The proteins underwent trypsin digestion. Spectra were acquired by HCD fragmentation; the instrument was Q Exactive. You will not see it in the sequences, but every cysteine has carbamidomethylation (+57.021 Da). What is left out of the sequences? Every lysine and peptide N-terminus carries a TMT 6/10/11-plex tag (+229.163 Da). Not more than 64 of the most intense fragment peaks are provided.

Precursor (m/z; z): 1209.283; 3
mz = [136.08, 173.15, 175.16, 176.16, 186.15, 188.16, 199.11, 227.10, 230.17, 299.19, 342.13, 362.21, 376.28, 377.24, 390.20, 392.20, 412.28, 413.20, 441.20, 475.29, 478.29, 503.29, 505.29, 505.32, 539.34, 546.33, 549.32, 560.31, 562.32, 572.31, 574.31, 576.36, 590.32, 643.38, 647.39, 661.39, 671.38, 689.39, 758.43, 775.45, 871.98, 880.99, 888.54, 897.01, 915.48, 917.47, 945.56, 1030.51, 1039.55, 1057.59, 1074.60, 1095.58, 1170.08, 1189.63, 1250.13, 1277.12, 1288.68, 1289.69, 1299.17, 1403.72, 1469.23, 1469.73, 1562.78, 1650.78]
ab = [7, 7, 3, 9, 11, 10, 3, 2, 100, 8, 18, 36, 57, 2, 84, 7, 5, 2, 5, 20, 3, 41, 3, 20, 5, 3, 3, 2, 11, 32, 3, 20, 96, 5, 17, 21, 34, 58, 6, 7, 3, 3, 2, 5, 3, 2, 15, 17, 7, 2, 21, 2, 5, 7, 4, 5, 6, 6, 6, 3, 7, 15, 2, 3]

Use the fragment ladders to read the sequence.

The precursor appears at m/z 1209.283 with charge 3+; its neutral mass is 3624.827 Da.

We read the y series from the C-terminus, starting from water plus a proton (19.018):
y1 376.28: +357.26 = K(+229.16)
y2 505.32: +129.04 = E
y3 576.36: +71.04 = A
y4 647.39: +71.03 = A
y5 775.45: +128.06 = Q
y6 888.54: +113.09 = L/I
y7 945.56: +57.02 = G
y8 1074.60: +129.04 = E
y9 1189.63: +115.03 = D
y10 1288.68: +99.05 = V
y11 1403.72: +115.04 = D
Interval from the last y ion to the full peptide (MH+): 2222.11 = unidentified residues

b ions, from the N-terminus, starting at a proton (1.007):
b1 390.20: +389.19 = C(+57.02) with the terminal +229.16
b2 503.29: +113.09 = L/I
b3 590.32: +87.03 = S
b4 689.39: +99.07 = V
b6 915.48: +226.09 = maybe E + P; order not shown
b7 1030.51: +115.03 = D

The complement of y 1403.72 lies 1192.61 from b 1030.51: unidentified residues

Partial sequence: CLSV[226.09]D[1192.61]DVDEGLQAAEK. L = Leu or Ile.

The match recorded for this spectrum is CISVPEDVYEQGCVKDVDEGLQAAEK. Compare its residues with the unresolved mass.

PE accounts for the 226.09 gap (calc. 226.095).
VYEQGC[Carbamidomethyl]VK[TMT6plex] accounts for the 1192.61 gap (calc. 1192.611).
Its calculated mass is 3624.826 Da, and the precursor gives 3624.827.

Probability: 99%
Peak labels: immonium Y (136.08) | internal PE-CO (199.11) | internal PE (227.10) | tag ion (230.17) | internal PED (342.13) | a1 (362.21) | y1 (376.28) | b1 (390.20) | internal SVPE (413.20) | internal VPED (441.20) | a2 (475.29) | b2 (503.29) | y2 (505.32) | a3 (562.32) | b3-H2O (572.31) | y3 (576.36) | b3 (590.32) | y4 (647.39) | a4 (661.39) | b4-H2O (671.38) | b4 (689.39) | y5-NH3 (758.43) | y5 (775.45) | y12++ (880.99) | y6 (888.54) | b6 (915.48) | y7 (945.56) | b7 (1030.51) | y8 (1074.60) | y9 (1189.63) | y10 (1288.68) | y10 13C (1289.69) | y11 (1403.72) | y22++ (1469.23) | y22++ 13C (1469.73)